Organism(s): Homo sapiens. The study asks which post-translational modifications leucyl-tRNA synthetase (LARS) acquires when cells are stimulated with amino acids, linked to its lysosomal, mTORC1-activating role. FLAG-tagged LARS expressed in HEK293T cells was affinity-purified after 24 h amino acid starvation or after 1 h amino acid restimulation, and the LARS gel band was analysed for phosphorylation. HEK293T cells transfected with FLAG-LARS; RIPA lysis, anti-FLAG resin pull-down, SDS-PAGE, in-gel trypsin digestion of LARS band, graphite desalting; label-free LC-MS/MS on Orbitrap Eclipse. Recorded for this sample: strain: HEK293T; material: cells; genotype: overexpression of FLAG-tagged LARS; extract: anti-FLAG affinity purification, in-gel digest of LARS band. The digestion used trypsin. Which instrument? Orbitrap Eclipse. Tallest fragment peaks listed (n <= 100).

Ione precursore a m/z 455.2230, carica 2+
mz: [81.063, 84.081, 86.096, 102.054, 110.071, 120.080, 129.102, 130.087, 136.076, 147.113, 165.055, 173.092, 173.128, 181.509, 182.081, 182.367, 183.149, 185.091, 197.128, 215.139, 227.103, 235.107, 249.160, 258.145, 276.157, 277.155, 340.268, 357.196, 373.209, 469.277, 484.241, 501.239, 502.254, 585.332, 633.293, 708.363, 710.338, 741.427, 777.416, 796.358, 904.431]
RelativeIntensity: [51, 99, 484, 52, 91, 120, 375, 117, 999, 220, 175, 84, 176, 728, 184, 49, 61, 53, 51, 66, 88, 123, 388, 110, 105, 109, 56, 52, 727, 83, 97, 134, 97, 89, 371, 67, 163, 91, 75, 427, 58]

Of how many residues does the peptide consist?
Peptide length = 7 residues.

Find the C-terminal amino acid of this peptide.
K, that is, lysine.

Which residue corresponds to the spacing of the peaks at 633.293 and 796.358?
The spacing of 163.065 matches tyrosine (Y), whose residue mass is 163.063.

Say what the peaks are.
84.081 (imm(K-NH3)), 86.096 (imm(L/I)), 102.054 (imm(E)), 129.102 (y1-H2O+), 130.087 (y1-NH3+), 136.076 (imm(Y)), 147.113 (y1+), 227.103 (int(EP)), 249.160 (a2+), 258.145 (y2-H2O+), 276.157 (y2+), 277.155 (b2+), 373.209 (y3+), 484.241 (y4-H2O+), 502.254 (y4+), 633.293 (y5+), 796.358 (y6+)

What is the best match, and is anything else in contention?
IYMEPEK
Probability correct: 99%

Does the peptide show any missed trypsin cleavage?
None.

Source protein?
Leucine--tRNA ligase, cytoplasmic (LARS1, Q9P2J5), residues 506 to 512.

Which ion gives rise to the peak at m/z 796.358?
Ion y6+ is the peak at m/z 796.358: the last 6 residues (YMEPEK), charge 1+.

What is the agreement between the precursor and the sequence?
That is an error of +0.1 ppm, since the calculated m/z is 455.2230.